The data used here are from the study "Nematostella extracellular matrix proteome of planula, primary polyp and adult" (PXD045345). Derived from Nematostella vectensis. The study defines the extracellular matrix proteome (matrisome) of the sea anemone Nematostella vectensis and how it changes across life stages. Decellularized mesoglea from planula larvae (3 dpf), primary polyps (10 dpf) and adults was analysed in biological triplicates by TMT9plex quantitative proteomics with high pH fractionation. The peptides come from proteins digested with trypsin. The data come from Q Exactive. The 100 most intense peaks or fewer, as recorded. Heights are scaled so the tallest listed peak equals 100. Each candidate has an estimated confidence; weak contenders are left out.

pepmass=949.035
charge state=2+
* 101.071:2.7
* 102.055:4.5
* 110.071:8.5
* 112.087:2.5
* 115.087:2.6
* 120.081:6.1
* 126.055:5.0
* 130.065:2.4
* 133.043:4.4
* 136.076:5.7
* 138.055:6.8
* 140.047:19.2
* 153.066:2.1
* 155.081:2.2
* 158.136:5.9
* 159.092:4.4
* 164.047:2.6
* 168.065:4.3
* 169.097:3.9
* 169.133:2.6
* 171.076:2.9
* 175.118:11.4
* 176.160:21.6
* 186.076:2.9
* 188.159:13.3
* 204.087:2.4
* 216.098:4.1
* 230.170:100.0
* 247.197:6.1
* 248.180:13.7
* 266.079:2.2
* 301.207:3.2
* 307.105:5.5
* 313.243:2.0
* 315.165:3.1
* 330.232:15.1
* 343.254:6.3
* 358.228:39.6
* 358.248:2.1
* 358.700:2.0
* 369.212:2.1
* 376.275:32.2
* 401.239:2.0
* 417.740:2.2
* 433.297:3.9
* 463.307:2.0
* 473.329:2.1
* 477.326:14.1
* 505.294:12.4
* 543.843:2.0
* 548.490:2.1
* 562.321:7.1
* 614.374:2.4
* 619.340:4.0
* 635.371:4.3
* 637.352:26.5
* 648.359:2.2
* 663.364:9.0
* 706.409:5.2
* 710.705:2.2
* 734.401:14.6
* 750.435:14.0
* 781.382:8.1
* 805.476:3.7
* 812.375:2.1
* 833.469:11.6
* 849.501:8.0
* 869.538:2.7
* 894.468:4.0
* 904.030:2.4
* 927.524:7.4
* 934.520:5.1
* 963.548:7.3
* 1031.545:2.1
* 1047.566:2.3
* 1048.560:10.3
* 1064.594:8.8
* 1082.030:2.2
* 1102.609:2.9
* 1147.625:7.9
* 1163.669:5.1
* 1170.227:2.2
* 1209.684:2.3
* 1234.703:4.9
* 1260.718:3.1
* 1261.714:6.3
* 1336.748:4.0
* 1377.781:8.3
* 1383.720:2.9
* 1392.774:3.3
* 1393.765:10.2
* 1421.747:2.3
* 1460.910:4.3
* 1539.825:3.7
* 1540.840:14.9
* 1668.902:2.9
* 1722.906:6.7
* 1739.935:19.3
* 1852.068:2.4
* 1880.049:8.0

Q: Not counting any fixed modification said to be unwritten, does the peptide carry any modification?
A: Yes. Present: a TMT 6/10/11-plex tag on the N-terminus, carbamidomethylation on C11 and a TMT 6/10/11-plex tag on K13.

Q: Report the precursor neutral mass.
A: 1896.055 Da, the result of (m/z minus 1.00728) times 2.

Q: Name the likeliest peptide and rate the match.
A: [TMT6plex]-QFGTAVTNVIC[Carbamidomethyl]TK[TMT6plex]
ID confidence: 99%
Close rivals: none in contention

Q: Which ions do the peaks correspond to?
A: 101.071 (imm. Q) | 120.081 (imm. F) | 133.043 (imm. C(cam)) | 230.170 (tag ion) | 315.165 (internal-VTN) | 330.232 (a1) | 358.228 (b1) | 376.275 (y1) | 477.326 (y2) | 505.294 (b2) | 562.321 (b3) | 619.340 (y3-H2O) | 635.371 (a4) | 637.352 (y3) | 663.364 (b4) | 706.409 (a5) | 734.401 (b5) | 750.435 (y4) | 805.476 (a6) | 833.469 (b6) | 849.501 (y5) | 934.520 (b7) | 963.548 (y6) | 1031.545 (b8-NH3) | 1047.566 (y7-NH3) | 1048.560 (b8) | 1064.594 (y7) | 1147.625 (b9) | 1163.669 (y8) | 1234.703 (y9) | 1260.718 (b10) | 1392.774 (y11) | 1539.825 (y12)

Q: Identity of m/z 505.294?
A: The peak at m/z 505.294 is b2: the first 2 residues (QF), charge 1+.

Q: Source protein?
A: Uncharacterized protein (NEMVEDRAFT_v1g107875, A7S7U4), residues 140 to 152 (not unique: other genes encoding it, 1).